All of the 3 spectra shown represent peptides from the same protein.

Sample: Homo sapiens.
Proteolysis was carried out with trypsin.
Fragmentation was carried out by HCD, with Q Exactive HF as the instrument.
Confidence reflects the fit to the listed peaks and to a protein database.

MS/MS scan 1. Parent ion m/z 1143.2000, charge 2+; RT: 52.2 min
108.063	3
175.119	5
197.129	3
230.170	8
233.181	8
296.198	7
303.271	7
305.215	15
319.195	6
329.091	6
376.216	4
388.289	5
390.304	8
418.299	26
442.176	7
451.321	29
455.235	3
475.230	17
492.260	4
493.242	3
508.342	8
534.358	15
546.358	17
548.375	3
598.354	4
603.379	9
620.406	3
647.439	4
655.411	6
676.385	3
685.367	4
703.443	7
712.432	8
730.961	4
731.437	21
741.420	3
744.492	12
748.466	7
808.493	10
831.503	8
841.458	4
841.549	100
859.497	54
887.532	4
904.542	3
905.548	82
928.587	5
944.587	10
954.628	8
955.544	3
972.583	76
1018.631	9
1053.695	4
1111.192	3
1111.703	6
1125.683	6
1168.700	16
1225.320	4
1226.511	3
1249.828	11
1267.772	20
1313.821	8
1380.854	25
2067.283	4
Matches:
  [TMTpro]-LQGQQLPVVLPPIM[Oxidation]K[TMTpro] | 99%
Fragment annotation: 197.129 = internal-PV | 296.198 = internal-PVV | 305.215 = intact tag | 390.304 = a1 | 418.299 = b1 | 451.321 = y1 | 455.235 = internal-PPIM[Oxidation] | 534.358 = y2-CH4SO | 546.358 = b2 | 598.354 = y2 | 603.379 = b3 | 647.439 = y3-CH4SO | 703.443 = a4 | 731.437 = b4 | 744.492 = y4-CH4SO | 808.493 = y4 | 831.503 = a5 | 841.549 = y5-CH4SO | 859.497 = b5 | 905.548 = y5 | 944.587 = a6 | 954.628 = y6-CH4SO | 972.583 = b6 | 1018.631 = y6 | 1053.695 = y7-CH4SO | 1168.700 = b8 | 1249.828 = y9-CH4SO | 1267.772 = b9 | 1313.821 = y9 | 1380.854 = b10

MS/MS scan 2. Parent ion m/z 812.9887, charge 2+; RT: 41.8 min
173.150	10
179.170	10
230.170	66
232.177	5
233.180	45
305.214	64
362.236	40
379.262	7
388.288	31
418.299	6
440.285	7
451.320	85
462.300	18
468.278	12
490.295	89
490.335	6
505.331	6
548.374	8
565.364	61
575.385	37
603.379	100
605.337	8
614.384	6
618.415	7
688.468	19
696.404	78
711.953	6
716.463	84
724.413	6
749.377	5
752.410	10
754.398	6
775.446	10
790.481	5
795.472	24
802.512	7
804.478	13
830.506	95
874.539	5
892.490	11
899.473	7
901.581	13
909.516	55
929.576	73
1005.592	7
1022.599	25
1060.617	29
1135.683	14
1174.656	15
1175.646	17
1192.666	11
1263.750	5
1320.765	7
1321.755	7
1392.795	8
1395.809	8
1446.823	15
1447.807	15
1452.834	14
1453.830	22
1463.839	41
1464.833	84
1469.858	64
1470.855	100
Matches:
  [TMTpro]-GQLINVMNK[TMTpro] | 99%
Fragment annotation: 305.214 = intact tag | 362.236 = b1 | 440.285 = internal-LINV | 451.320 = y1 | 462.300 = a2 | 490.295 = b2 | 565.364 = y2 | 575.385 = a3 | 603.379 = b3 | 688.468 = a4 | 696.404 = y3 | 716.463 = b4 | 795.472 = y4 | 802.512 = a5 | 804.478 = p-NH3^2 | 830.506 = b5 | 892.490 = y5-NH3 | 901.581 = a6 | 909.516 = y5 | 929.576 = b6 | 1022.599 = y6 | 1060.617 = b7 | 1135.683 = y7 | 1174.656 = b8 | 1263.750 = y8

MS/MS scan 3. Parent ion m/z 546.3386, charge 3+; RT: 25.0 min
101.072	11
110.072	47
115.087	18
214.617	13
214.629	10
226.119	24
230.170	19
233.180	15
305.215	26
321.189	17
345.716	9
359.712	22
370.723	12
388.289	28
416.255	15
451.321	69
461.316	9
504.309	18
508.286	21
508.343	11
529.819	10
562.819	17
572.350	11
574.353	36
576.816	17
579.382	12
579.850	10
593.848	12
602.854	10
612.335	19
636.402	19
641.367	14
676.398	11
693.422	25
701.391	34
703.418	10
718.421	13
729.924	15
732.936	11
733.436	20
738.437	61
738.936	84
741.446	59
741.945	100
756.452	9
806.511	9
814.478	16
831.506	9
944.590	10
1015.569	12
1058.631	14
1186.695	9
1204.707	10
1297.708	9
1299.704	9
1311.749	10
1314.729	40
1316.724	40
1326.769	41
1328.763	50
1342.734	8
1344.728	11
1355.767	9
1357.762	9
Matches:
  [TMTpro]-RQELLNQK[TMTpro] | 99%
Fragment annotation: 101.072 = imm. Q | 305.215 = intact tag | 359.712 = b3^2 | 416.255 = b4^2 | 451.321 = y1 | 461.316 = b1 | 529.819 = b6^2 | 572.350 = b2-NH3 | 579.382 = y2 | 579.850 = y7-H2O^2 | 593.848 = b7^2 | 676.398 = y3-NH3 | 693.422 = y3 | 701.391 = b3-NH3 | 718.421 = b3 | 806.511 = y4 | 814.478 = b4-NH3 | 831.506 = b4 | 944.590 = b5 | 1058.631 = b6 | 1186.695 = b7

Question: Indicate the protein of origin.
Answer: Intersectin-2 (ITSN2, Q9NZM3).